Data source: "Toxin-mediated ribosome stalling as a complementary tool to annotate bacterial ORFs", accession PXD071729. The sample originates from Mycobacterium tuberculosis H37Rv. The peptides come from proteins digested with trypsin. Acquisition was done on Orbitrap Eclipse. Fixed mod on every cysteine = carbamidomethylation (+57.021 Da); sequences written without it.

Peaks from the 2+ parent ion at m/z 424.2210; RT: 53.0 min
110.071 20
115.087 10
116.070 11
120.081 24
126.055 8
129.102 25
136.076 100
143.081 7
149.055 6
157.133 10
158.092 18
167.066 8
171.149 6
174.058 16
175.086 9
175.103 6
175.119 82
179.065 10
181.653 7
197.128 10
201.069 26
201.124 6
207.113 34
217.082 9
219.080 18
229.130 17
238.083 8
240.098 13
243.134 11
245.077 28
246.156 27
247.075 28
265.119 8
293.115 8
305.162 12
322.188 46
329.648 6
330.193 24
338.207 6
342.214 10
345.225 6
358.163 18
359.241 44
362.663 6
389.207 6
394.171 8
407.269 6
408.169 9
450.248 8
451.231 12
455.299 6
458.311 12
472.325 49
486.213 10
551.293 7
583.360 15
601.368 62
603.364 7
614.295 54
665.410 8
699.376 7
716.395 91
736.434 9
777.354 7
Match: MDEILAR - 70%; or MDELLAR - 30%
What each peak is (best match):
y1-NH3 158.092
y1 175.119
a2 219.080
y2-NH3 229.130
y2 246.156
b2 247.075
y3-NH3 342.214
internal DEI 358.163
y3 359.241
y4-NH3 455.299
y4 472.325
y5-H2O 583.360
y5 601.368
y6 716.395